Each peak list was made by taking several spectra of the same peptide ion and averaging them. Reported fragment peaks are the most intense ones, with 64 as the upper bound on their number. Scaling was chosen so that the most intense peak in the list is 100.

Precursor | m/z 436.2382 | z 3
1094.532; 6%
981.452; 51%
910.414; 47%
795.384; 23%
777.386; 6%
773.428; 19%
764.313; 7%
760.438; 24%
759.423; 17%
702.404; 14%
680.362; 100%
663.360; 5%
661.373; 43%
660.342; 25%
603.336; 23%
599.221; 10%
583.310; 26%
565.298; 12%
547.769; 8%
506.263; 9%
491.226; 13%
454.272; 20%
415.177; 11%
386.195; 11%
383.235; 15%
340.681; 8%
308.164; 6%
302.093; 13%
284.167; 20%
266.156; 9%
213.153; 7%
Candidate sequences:
  VLLADDPEAVHK [99%]
Formula: C58H95N15O19
Calculated mass: 1305.6929 Da
Interpreted peaks: b2 = 213.153, y2-H2O = 266.156, y2 = 284.167, internal-ADD = 302.093, internal-AVH = 308.164, y6++ = 340.681, y3 = 383.235, internal-LADD = 415.177, y4 = 454.272, y9++ = 491.226, y10++ = 547.769, y5-H2O = 565.298, y5 = 583.310, y6 = 680.362, y7-H2O = 777.386, y7 = 795.384, y8 = 910.414, y9 = 981.452, y10 = 1094.532

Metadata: Species of origin: Zea mays. Peptide fragmentation: CID.